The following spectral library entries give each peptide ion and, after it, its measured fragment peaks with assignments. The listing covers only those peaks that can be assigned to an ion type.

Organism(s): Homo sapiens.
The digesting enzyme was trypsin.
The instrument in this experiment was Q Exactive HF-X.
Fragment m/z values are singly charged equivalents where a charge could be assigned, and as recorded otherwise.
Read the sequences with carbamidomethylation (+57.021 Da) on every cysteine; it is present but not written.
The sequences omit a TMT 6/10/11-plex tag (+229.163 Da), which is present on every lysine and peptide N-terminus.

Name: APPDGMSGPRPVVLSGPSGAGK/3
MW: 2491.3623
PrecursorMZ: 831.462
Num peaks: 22
230.170 27 intact tag
273.212 14 a1+
301.207 26 b1+
310.140 2 internal PPD
376.276 4 y1+
398.260 2 b2+
433.297 6 y2+
561.356 3 y4+
610.340 8 b4+
648.387 2 y5+
745.441 7 y6+
802.465 5 y7+
889.496 5 y8+
1002.581 4 y9+
1195.611 4 b10+
1297.767 3 y12+
1883.038 31 y18+
1998.064 3 y19+
2095.116 11 y20+
2175.147 7 y21-NH3+
2192.170 61 y21+
2492.370 100 parent+
ID confidence: secure, 99%

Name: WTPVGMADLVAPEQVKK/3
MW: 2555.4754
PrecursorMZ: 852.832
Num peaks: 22
104.053 10 M immonium
230.170 99 intact tag
375.133 11 internal GMAD
376.275 26 y1+
388.254 10 a1+
416.250 28 b1+
517.298 31 b2+
571.255 8 internal PVGMAD
713.419 20 b4+
733.534 11 y2+
770.440 34 b5+
901.480 16 b6+
960.662 12 y4+
1087.545 48 b8+
1186.757 100 y6+
1200.626 13 b9+
1257.794 57 y7+
1299.698 10 b10+
1356.864 13 y8+
1370.735 8 b11+
1469.947 8 y9+
2556.488 19 parent+
ID confidence: secure, 99%